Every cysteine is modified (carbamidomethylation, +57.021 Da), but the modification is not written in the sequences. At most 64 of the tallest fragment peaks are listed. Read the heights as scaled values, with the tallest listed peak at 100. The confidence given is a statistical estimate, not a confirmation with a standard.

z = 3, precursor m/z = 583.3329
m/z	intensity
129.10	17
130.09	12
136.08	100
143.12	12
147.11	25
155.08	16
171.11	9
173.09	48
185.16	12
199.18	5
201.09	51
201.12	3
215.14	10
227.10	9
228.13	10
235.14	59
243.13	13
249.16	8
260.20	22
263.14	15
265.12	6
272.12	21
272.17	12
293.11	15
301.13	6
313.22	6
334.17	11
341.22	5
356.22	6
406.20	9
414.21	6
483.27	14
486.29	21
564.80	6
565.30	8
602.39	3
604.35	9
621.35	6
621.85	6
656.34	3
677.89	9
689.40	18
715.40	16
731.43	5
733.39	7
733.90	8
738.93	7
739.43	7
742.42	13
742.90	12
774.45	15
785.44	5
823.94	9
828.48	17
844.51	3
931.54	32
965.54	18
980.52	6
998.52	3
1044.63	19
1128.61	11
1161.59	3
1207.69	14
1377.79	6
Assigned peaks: 136.08: imm Y; 201.09: b2; 173.09: a2; 931.54: y8; 147.11: y1; 260.20: y2; 272.12: b3; 1044.63: y9; 689.40: y12 2+; 129.10: y1-H2O; 774.45: y14 2+; 1207.69: y10; 243.13: int(LE); 143.12: int(AV-CO); 130.09: y1-NH3; 334.17: int(GLY); 228.13: int(AVG); 215.14: int(LE-CO); 604.35: y10 2+; 171.11: int(AV); 739.43: y13 2+ M+1; 738.93: y13 2+; 1377.79: y12; 731.43: y6; 341.22: int(AVGL); 201.12: int(LS); 844.51: y7; 602.39: y5
Interpretation: AEAVGLYLSLEKDVIK
Confidence: 0.99
Molecular formula: C80H134N18O25 | Calculated monoisotopic mass: 1746.9768 Da | Precursor error: +0.1 ppm | Cleavages seen: 11 of 15 | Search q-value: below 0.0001 | Residues the ladder does not order: A1-E2, G5-L6, K12-V14
Likely also present: VYEILYHLTQPEIK (3+, m/z 582.65): 263.14: b2; 486.29: y4; 715.40: y6; 828.48: y7; 965.54: y8

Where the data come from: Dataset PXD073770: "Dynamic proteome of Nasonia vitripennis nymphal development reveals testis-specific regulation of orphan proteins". Derived from Nasonia vitripennis. Proteolytic enzyme: trypsin. Measurements were performed with Q Exactive HF as the instrument.